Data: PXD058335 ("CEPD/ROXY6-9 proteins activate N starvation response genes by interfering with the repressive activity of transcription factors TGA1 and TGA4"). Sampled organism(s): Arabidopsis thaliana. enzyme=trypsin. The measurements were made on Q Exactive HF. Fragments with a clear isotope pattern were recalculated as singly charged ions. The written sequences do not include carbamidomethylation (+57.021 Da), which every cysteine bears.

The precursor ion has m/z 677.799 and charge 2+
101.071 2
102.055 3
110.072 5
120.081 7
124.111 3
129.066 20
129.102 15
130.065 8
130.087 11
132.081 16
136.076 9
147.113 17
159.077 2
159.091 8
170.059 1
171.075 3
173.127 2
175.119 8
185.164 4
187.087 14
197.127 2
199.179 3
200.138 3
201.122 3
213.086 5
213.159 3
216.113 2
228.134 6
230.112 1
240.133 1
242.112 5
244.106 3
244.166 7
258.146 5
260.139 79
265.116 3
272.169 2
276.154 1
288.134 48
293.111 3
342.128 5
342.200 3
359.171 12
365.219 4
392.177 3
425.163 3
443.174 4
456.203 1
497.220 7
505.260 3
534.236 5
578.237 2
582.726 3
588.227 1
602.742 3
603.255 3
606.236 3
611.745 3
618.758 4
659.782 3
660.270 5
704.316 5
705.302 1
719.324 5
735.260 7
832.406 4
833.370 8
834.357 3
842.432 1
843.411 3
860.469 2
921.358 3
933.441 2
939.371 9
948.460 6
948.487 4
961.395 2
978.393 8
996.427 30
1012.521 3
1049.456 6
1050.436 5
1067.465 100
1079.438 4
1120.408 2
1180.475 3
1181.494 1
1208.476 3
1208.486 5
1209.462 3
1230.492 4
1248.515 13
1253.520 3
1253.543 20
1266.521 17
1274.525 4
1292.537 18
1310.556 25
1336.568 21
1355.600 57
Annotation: no ion series assigned
Call: unknown